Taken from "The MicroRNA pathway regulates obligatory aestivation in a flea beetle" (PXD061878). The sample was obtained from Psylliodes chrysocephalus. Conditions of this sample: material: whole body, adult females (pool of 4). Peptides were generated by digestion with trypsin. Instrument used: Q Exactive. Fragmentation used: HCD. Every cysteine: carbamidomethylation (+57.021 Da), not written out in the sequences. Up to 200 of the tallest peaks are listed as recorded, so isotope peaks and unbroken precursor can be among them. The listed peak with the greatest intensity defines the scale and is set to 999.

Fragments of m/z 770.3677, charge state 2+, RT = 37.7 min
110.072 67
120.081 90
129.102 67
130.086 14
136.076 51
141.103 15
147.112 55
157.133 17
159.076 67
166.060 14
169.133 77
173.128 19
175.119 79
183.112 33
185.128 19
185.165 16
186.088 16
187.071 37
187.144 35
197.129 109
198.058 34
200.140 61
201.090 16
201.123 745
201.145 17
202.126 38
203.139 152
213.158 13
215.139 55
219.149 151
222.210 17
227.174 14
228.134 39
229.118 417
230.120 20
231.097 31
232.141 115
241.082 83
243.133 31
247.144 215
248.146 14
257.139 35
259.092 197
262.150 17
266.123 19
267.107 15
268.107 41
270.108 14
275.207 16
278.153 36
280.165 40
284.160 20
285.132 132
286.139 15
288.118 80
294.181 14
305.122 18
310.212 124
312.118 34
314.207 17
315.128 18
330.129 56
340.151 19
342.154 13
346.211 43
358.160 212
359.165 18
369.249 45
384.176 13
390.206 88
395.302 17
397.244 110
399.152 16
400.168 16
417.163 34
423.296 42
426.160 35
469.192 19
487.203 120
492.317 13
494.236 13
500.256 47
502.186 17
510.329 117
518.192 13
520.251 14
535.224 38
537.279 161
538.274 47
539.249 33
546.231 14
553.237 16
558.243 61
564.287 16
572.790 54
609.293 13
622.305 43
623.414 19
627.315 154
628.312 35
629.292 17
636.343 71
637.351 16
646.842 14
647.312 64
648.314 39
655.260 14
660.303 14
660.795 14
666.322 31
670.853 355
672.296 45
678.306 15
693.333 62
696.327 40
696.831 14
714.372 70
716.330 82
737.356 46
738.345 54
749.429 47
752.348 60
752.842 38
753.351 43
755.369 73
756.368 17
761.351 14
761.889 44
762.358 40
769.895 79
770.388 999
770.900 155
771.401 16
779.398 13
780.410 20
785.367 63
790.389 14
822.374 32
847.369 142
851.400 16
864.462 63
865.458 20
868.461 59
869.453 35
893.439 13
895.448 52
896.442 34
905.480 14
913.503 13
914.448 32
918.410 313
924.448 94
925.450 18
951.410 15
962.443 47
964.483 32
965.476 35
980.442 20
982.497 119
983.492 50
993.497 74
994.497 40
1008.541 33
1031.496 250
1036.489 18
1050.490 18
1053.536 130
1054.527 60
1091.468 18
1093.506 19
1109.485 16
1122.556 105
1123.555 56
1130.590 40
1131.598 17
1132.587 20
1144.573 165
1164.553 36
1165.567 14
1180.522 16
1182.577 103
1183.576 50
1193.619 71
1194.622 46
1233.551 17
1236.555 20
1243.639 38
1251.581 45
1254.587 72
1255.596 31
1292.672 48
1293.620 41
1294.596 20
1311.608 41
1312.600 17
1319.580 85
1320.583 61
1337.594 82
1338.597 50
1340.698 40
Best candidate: DLEEANIQHEGTLA 0.99
Mods: none; Chemical formula: C64H102N18O26; Monoisotopic mass: 1538.7213 Da; Mass error: -0.3 ppm; Share of listed intensity explained: 31%; Bond coverage: 10 of 13; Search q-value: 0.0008; Protein match: Myosin heavy chain, muscle (PSYICH_LOCUS1747, A0A9P0CBR1); Residues: 1174-1187; Taxon: Psylliodes chrysocephalus; Residues whose order the peaks leave open: D1-L2, E10-G11, L13-A14
Fragment matches: Imm-H at 110.072, y2-H2O at 185.128, a2 at 201.123, a2 isotope at 202.126, y2 at 203.139, b2 at 229.118, b2 isotope at 230.120, int. EGT-H2O at 270.108, int. EGT at 288.118, int. EEA-H2O at 312.118, int. EAN at 315.128, int. EEA at 330.129, b3-H2O at 340.151, b3 at 358.160, b3 isotope at 359.165, b4-H2O at 469.192, b4 at 487.203, b5 at 558.243, y6-H2O at 609.293, y6 at 627.315, y12-H2O 2+ at 647.312, b6-NH3 at 655.260, b12-H2O 2+ at 660.303, b12-NH3 2+ at 660.795, b6 at 672.296, y7-H2O at 737.356, y7-NH3 at 738.345, y7 at 755.369, y7 isotope at 756.368, p-H2O 2+ at 761.351, b7 at 785.367, y8 at 868.461, y9-H2O at 964.483, y9-NH3 at 965.476, y9 at 982.497, y9 isotope at 983.492, b9 at 1050.490, y10 at 1053.536, y11-H2O at 1164.553, y11 at 1182.577, y11 isotope at 1183.576, b11 at 1236.555, y12-H2O at 1293.620, y12-NH3 at 1294.596, y12 at 1311.608, y12 isotope at 1312.600, b12-H2O at 1319.580, b12-H2O isotope at 1320.583, b12 at 1337.594, b12 isotope at 1338.597